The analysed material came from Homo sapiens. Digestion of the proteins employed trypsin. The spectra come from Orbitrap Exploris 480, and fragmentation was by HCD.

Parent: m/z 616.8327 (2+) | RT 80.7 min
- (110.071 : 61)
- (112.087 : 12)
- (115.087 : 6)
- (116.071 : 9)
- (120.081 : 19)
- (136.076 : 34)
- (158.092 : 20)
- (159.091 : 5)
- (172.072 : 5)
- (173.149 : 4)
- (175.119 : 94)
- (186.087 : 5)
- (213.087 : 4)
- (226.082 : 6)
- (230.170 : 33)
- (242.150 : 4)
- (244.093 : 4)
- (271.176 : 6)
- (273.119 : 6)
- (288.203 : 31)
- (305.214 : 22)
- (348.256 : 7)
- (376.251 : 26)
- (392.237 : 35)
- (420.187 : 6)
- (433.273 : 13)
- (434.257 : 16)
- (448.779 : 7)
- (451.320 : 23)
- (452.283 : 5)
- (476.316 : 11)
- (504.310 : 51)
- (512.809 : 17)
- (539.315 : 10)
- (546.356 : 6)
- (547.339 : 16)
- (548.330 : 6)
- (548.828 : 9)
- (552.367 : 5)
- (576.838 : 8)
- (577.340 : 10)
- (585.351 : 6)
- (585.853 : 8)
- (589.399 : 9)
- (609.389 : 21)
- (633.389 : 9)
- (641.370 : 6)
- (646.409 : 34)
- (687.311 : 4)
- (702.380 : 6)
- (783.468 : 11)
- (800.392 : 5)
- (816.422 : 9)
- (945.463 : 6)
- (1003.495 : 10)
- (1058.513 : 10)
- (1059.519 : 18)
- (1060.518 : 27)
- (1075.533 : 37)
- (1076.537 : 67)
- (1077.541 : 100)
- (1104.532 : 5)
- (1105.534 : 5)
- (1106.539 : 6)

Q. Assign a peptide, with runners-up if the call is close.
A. [+304.2071]-QLSYFDR (95%)

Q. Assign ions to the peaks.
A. 175.119: y(1); 687.311: y(5); 800.392: y(6); 433.273: b(1); 546.356: b(2); 633.389: b(3); 158.092: y(1)-NH3; 273.119: y(2)-NH3; 420.187: y(3)-NH3; 112.087: R-NH3 immonium; 120.081: F immonium; 136.076: Y immonium; 305.214: tag ion